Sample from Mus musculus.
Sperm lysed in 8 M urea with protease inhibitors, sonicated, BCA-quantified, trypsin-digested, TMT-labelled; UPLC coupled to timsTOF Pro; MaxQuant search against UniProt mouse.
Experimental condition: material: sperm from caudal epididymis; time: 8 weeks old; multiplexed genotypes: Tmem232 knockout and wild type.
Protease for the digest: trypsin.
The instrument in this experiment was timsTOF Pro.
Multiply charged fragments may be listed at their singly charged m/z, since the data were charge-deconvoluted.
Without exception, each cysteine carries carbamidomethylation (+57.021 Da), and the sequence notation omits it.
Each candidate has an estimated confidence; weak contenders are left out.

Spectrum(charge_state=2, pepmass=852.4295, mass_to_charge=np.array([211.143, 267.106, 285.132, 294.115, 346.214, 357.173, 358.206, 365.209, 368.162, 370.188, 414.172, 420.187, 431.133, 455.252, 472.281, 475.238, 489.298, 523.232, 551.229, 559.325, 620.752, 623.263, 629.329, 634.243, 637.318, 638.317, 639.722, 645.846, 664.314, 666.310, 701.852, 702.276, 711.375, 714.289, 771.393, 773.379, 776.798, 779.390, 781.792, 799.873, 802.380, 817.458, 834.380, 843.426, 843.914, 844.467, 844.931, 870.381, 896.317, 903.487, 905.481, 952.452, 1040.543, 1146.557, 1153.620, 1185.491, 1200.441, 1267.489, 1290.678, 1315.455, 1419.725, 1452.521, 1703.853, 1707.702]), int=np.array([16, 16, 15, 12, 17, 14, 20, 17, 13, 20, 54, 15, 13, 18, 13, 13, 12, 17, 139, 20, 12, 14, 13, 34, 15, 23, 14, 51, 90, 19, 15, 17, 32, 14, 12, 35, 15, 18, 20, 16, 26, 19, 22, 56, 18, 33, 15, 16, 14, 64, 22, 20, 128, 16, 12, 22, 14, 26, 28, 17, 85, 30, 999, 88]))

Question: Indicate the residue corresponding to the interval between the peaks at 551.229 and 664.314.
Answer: Observed difference: 113.085. Matching residue: leucine or isoleucine (L/I). Residue mass: 113.084.

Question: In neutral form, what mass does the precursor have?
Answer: The calculation (m/z − 1.00728) × 2 returns 1702.844 Da.

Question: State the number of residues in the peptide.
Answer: A total of 15 residues.

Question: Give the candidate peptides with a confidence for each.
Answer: FHEHIHSSGLSPSLR
Confidence: 0.99
Other possibilities: nothing close

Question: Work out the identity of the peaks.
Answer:
m/z 472.281: y4
m/z 559.325: y5
m/z 365.209: y7^2
m/z 903.487: y9
m/z 1040.543: y10
m/z 1153.620: y11
m/z 1290.678: y12
m/z 645.846: y12^2
m/z 1419.725: y13
m/z 285.132: b2
m/z 414.172: b3
m/z 551.229: b4
m/z 664.314: b5
m/z 358.206: y3-NH3
m/z 455.252: y4-NH3
m/z 637.318: y12-NH3^2
m/z 701.852: y13-NH3^2
m/z 870.381: b7-H2O
m/z 843.426: p-H2O^2
m/z 843.914: p-NH3^2
m/z 1703.853: p
m/z 475.238: internal HIHS

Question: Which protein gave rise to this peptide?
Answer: Peroxisomal acyl-coenzyme A oxidase 3 (Acox3, Q9EPL9), residues 571 to 585.

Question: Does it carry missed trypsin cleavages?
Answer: No.

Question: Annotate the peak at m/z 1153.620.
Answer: At m/z 1153.620: y11, corresponding to the last 11 residues (IHSSGLSPSLR), charge 1+.